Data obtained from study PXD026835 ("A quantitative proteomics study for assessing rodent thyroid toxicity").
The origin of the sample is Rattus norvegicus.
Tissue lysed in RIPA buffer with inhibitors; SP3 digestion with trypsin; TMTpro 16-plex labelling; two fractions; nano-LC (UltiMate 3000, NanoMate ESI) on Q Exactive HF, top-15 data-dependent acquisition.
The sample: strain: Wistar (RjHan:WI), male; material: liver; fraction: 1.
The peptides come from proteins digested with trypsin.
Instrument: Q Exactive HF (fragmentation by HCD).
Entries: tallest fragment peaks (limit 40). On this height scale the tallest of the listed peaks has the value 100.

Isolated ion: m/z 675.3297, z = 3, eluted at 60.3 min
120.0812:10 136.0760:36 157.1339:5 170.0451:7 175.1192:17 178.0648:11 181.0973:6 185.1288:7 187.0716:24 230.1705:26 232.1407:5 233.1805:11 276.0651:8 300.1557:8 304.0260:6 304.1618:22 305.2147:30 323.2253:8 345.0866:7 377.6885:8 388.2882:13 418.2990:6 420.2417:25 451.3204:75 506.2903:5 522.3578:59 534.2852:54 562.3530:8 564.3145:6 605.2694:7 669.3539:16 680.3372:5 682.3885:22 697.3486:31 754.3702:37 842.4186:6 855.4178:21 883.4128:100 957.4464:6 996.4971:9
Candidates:
1) (+304.21)-DNYGELADC(+57.02)C(+57.02)AK(+304.21) | very high
Modifications: a TMTpro tag on the N-terminus, carbamidomethylation on C9, carbamidomethylation on C10 and a TMTpro tag on K12 | Theoretical neutral mass: 2022.9636 Da | Precursor mass error: +1.8 ppm | Intensity explained: 76% | Cleavages seen: 11 of 11 | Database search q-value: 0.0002 | Protein's organism: Rattus norvegicus | Observed mass: 2022.967 Da
Peak assignments: imm Y (136.0760), LA-CO internal (157.1339), LA internal (185.1288), GE internal (187.0716), DC(+57.02) internal (276.0651), GEL internal (300.1557), intact tag (305.2147), b1 (420.2417), y1 (451.3204), a2 (506.2903), y2 (522.3578), b2 (534.2852), a3 (669.3539), y3 (682.3885), b3 (697.3486), b4 (754.3702), y4 (842.4186), a5 (855.4178), b5 (883.4128), y5 (957.4464), b6 (996.4971)